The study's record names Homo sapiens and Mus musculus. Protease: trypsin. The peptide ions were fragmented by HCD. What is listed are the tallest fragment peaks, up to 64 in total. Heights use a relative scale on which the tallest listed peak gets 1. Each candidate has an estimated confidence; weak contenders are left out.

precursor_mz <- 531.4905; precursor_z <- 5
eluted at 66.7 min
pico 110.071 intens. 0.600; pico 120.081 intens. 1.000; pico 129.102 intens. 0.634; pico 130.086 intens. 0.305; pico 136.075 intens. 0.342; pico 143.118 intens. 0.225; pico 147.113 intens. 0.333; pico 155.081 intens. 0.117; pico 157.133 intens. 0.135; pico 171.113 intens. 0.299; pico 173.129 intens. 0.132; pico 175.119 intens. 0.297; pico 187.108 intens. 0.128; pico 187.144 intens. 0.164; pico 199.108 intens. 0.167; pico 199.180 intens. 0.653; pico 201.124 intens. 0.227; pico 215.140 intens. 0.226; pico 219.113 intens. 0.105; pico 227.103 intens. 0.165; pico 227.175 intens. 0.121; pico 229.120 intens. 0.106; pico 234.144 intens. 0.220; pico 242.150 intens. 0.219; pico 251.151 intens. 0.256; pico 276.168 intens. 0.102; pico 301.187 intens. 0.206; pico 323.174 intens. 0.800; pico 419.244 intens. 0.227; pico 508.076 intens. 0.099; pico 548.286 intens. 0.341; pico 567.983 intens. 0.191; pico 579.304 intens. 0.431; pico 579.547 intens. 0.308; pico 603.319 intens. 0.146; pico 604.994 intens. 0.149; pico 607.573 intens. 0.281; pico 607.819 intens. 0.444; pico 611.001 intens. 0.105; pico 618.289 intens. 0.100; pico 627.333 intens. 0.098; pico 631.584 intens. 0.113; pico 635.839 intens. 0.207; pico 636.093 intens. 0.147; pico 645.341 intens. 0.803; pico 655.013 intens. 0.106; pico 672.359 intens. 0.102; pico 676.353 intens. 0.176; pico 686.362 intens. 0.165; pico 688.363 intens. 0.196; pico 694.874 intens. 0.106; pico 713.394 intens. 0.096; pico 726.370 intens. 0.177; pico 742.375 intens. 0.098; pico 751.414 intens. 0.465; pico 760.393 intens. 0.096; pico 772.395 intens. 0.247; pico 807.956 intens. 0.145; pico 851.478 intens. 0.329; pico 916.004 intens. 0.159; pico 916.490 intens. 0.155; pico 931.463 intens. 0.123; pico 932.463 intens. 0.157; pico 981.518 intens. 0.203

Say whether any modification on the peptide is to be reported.
No reportable modification.

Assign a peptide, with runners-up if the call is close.
IILHNTMESLLERGEKLDDLVSK [very strong]

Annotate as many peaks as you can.
110.071 immonium H
129.102 y1-H2O
130.086 y1-NH3
147.113 y1
199.180 a2
215.140 y4-NH3²⁺
227.175 b2
234.144 y2
567.983 y15³⁺
611.001 y16³⁺
676.353 y6
686.362 y12-NH3²⁺
688.363 y18³⁺
694.874 y12²⁺
726.370 y19³⁺
751.414 y13²⁺
772.395 y7-NH3
807.956 y14²⁺
851.478 y15²⁺
916.004 y16²⁺
981.518 y17²⁺

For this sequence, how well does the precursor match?
Theoretical m/z = 531.4904, thus error = +0.2 ppm.

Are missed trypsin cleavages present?
Missed cleavages: 2; C-terminal to R13 and K16.

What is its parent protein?
Synaptobrevin homolog YKT6 (YKT6, O15498, Homo sapiens), residues 151 to 173; number of other genes with the same peptide: 1.

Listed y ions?
y1, y2, y6, y12, y13, y14, y15, y16, y17, y18 and y19.